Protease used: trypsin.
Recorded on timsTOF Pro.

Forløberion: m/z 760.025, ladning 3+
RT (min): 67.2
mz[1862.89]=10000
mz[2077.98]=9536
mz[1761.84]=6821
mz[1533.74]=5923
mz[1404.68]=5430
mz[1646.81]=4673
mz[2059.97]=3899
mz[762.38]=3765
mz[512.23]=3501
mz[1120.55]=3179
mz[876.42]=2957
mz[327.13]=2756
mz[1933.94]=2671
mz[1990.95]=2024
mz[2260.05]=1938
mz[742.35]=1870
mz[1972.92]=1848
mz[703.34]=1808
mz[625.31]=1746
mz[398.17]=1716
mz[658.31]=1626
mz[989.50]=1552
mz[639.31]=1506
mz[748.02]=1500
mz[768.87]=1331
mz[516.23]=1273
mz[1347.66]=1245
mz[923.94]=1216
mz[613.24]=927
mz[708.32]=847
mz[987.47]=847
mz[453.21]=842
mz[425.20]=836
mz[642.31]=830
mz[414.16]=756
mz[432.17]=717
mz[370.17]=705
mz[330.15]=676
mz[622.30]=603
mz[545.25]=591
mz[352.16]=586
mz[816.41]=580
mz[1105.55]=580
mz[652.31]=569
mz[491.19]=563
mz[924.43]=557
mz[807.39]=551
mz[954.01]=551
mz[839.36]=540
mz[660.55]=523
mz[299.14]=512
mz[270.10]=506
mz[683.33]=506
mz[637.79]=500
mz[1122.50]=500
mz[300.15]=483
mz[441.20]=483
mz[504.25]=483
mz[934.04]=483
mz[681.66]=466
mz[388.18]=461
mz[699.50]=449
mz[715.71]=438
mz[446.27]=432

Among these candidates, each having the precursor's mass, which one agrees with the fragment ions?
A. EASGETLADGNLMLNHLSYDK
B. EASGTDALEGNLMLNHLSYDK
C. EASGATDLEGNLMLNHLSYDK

C. In terms of matched b and y ions, the counts are 12 for A, 14 for B and 16 for C.

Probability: 99%
Annotation:
y16: 1862.89
y19: 2077.98
y15: 1761.84
y13: 1533.74
y12: 1404.68
y14: 1646.81
y19-H2O: 2059.97
y6: 762.38
y4: 512.23
y9: 1120.55
y7: 876.42
b4-H2O: 327.13
y17: 1933.94
y18: 1990.95
y18-H2O: 1972.92
y5: 625.31
b5-H2O: 398.17
y8: 989.50
y11: 1347.66
y18-NH3^2: 987.47
y3: 425.20
b3-H2O: 270.10
int. LEG: 300.15